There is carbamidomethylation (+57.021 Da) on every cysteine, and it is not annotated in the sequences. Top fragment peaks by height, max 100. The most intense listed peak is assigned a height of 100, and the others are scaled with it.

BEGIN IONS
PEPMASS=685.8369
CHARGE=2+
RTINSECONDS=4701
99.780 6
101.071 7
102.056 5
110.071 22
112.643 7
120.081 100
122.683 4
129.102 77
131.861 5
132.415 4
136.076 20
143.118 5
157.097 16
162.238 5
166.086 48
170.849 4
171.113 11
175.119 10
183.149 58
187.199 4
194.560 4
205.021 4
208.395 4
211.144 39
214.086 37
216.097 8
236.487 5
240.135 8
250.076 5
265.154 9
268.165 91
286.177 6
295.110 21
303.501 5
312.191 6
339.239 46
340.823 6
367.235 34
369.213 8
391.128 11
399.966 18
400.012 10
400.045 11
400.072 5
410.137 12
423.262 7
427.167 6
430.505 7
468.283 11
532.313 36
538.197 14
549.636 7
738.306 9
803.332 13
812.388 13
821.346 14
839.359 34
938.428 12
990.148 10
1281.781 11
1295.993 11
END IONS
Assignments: [(166.086, "y_1"), (265.154, "y_2"), (532.313, "y_5"), (295.110, "b_2"), (410.137, "b_3"), (538.197, "b_4"), (738.306, "b_6"), (839.359, "b_7"), (821.346, "b_7-18"), (268.165, "int PLG"), (312.191, "int LTP"), (367.235, "int PLGV"), (369.213, "int TPLG"), (391.128, "int M[Oxidation]DQ"), (101.071, "imm(Q)"), (120.081, "imm(F)")]
ID: FM[Oxidation]DQSLTPLGVF
Posterior probability: 99%
Other contenders: n/a
PTMs: oxidation on M2; Chemical formula: C63H95N13O19S; Calculated mass: 1369.6588 Da; Mass error: +0.3 ppm; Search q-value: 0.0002; Taxon: Schistosoma mansoni; Measured neutral mass: 1369.659 Da; Residues the ladder does not order: F1-M2, S5-L6, P8-G10

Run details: Sample species: Schistosoma mansoni. Recorded for this sample: material: esophageal fragment; time: adult, 45 days after mouse infection. The protease here was trypsin.